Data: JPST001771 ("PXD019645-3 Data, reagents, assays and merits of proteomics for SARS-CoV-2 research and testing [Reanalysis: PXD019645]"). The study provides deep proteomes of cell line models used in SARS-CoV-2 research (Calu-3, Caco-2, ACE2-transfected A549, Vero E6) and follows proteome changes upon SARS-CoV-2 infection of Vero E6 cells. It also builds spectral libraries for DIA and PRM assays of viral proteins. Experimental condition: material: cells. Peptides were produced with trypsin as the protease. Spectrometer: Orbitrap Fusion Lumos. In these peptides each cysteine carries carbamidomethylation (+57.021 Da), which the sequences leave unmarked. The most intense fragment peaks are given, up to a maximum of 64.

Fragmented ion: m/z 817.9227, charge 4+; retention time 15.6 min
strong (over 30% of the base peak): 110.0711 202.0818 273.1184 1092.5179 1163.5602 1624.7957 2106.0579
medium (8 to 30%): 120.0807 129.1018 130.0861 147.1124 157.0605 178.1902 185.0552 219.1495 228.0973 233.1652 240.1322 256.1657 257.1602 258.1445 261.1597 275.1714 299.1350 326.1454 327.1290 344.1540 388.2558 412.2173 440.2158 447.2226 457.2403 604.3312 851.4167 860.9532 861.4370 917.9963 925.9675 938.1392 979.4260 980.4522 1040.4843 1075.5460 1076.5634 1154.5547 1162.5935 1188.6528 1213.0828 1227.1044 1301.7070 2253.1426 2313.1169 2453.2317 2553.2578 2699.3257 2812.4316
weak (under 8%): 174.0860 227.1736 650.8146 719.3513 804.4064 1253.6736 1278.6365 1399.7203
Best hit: SNAALLFVEAFPIRDPNLHAIEMDSEIQK
Match confidence: very strong
Could also be: nothing close
PTMs: none; Chemical formula: C146H230N38O45S; Calculated mass: 3267.6598 Da; Mass error: +0.6 ppm; Matched intensity: 75%; Bond coverage: 20 of 28; Residues whose order the peaks leave open: S1-N2, P12-D15, P16-L18, E22-M23, S25-E26
Assigned peaks: immonium H (110.0711); immonium F (120.0807); y1-H2O (129.1018); y1-NH3 (130.0861); y1 (147.1124); a2 (174.0860); b2-NH3 (185.0552); b2 (202.0818); internal LL (227.1736); internal LF-CO (233.1652); internal AAL (256.1657); y2-H2O (257.1602); y2-NH3 (258.1445); internal LF (261.1597); b3 (273.1184); y2 (275.1714); b4-H2O (326.1454); b4-NH3 (327.1290); b4 (344.1540); y3 (388.2558); b5-NH3 (440.2158); internal FVEA (447.2226); b5 (457.2403); y5 (604.3312); y11++ (650.8146); y6 (719.3513); y22+++ (851.4167); y24+++ (938.1392); y8 (979.4260); y9 (1092.5179); y20++ (1162.5935); y10 (1163.5602); y21++ (1227.1044); y14 (1624.7957); y18 (2106.0579); y19 (2253.1426); y21 (2453.2317); y23 (2699.3257); y24 (2812.4316)